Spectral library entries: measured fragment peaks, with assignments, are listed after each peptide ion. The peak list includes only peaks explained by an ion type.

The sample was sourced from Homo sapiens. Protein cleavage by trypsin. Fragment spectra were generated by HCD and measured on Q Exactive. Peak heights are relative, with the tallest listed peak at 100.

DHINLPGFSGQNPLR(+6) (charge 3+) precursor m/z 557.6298
101.071 6 imm. Q
110.072 6 imm. H
117.066 2 SG-CO internal
120.081 100 imm. F
127.087 2 PG-CO internal
145.061 6 SG internal
155.082 10 PG internal
164.113 1 y1-NH3
181.139 19 y1
183.150 3 LP-CO internal
186.088 5 GQ internal
196.142 4 y3++
200.139 2 IN-CO internal
207.113 2 FS-CO internal
211.145 3 LP internal
225.099 5 a2
228.135 4 IN internal
235.084 2 b2-H2O
235.108 4 FS internal
251.150 2 HI internal
253.093 34 b2
273.120 3 SGQ internal
292.129 1 GFS internal
294.224 3 y2
302.151 2 PGF internal
337.191 1 y6-NH3++
341.219 1 INL internal
345.685 2 b6++
348.166 3 b3-H2O
366.178 20 b3
373.266 1 y3-H2O
374.251 7 y3-NH3
380.708 1 y7-NH3++
387.162 2 SGQN internal
389.184 3 PGFS internal
391.277 32 y3
452.225 2 a4
462.213 4 b4-H2O
478.278 2 HINL internal
480.221 40 b4
488.296 5 y4-NH3
491.244 1 b9++
505.320 31 y4
530.786 3 y10-H2O++
539.792 8 y10++
565.312 11 a5
574.263 2 PGFSGQ internal
575.297 4 b5-H2O
576.275 4 b5-NH3
593.305 62 b5
616.354 5 y5-NH3
633.378 14 y5
673.377 5 y6-NH3
690.400 40 y6
730.350 4 b7-NH3
747.380 23 b7
759.421 2 y7-H2O
760.406 5 y7-NH3
777.432 56 y7
866.451 2 a8
894.448 5 b8
924.497 7 y8
963.509 4 y9-H2O
964.495 2 y9-NH3
981.522 18 y9
1060.565 1 y10-H2O
1061.553 1 y10-NH3
1078.567 3 y10
Reliability: 0.99

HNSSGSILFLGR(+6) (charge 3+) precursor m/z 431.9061
110.072 19 imm. H
120.081 48 imm. F
143.118 1 LG-CO internal
164.113 9 y1-NH3
171.113 1 LG internal
181.139 18 y1
202.083 2 NS internal
221.134 12 y2-NH3
224.115 1 a2
233.165 24 LF-CO internal
235.083 3 b2-NH3
238.161 24 y2
252.110 22 b2
261.160 12 LF internal
276.612 1 b6-H2O++
306.204 2 y5++
321.131 1 b3-H2O
333.158 1 b7-H2O++
334.219 8 y3-NH3
339.140 5 b3
351.245 46 y3
408.163 2 b4-H2O
426.174 3 b4
465.183 3 b5-H2O
481.287 4 y4-NH3
483.196 8 b5
498.314 100 y4
542.232 4 a6
552.217 35 b6-H2O
570.228 40 b6
594.375 1 y5-NH3
611.398 53 y5
655.315 9 a7
665.300 18 b7-H2O
683.312 24 b7
724.479 2 y6
768.402 1 a8
778.391 2 b8-H2O
796.397 6 b8
943.469 1 b9
Reliability: 0.99

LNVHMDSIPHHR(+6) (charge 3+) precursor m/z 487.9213
110.072 100 imm. H
181.140 40 y1
228.135 35 b2
276.660 32 y4++
318.199 24 y2
379.191 14 y9+++
455.259 22 y3
552.308 72 y4
568.283 12 y9++
752.425 11 y6
779.345 11 b7-H2O
797.366 12 b7
867.452 13 y7
Reliability: 0.99

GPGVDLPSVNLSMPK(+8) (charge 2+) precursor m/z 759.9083
104.054 8 imm. M
127.087 23 a2
129.102 8 GV-CO internal
137.117 9 y1-H2O
155.082 33 b2
155.127 6 y1
157.098 4 GV internal
191.085 3 SM-CO internal
201.069 4 SM-H2O internal
211.145 4 LP internal
212.103 40 b3
214.119 4 VN internal
219.080 4 SM internal
228.135 5 NL internal
234.169 5 y2-H2O
252.180 35 y2
254.150 20 PGV internal
283.177 52 a4
311.171 14 b4
314.152 12 LSM-H2O internal
332.162 5 LSM internal
369.177 22 PGVD internal
383.221 7 y3
398.204 14 a5
408.187 13 b5-H2O
426.199 13 b5
470.252 11 y4
482.259 4 y9-NH3++
490.771 3 y9++
511.285 17 a6
521.268 7 b6-H2O
539.283 9 b6
583.334 3 y5
697.377 10 y6
962.514 3 y9-H2O
980.534 100 y9
1093.623 17 y10
1208.645 40 y11
Reliability: 0.99

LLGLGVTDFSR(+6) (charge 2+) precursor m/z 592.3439
120.081 9 imm. F
129.103 8 GV-CO internal
143.118 17 LG-CO internal
157.097 2 GV internal
164.112 1 y1-NH3
171.113 9 LG internal
181.140 9 y1
199.181 80 a2
201.124 2 VT internal
227.176 33 b2
228.135 6 GLG internal
251.145 1 y2-NH3
268.171 2 y2
284.197 41 b3
327.204 3 GLGV internal
341.218 4 LGLG internal
373.170 3 GVTD internal
398.215 2 y3-NH3
415.241 23 y3
470.253 2 y9-H2O++
512.252 2 y4-H2O
530.267 7 y4
614.291 1 y5-NH3
631.315 32 y5
730.382 12 y6
770.377 3 y7-NH3
787.405 81 y7
900.491 13 y8
939.495 2 y9-H2O
940.479 3 y9-NH3
957.512 100 y9
1070.601 8 y10
Reliability: 0.99

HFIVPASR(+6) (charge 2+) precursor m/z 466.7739
110.072 100 imm. H
120.081 27 imm. F
181.139 11 y1
257.141 41 a2
285.134 39 b2
380.206 10 b3-H2O
398.222 9 b3
419.234 15 y4-NH3
436.261 20 y4
535.331 18 y5
648.415 61 y6
795.485 42 y7
Reliability: 0.95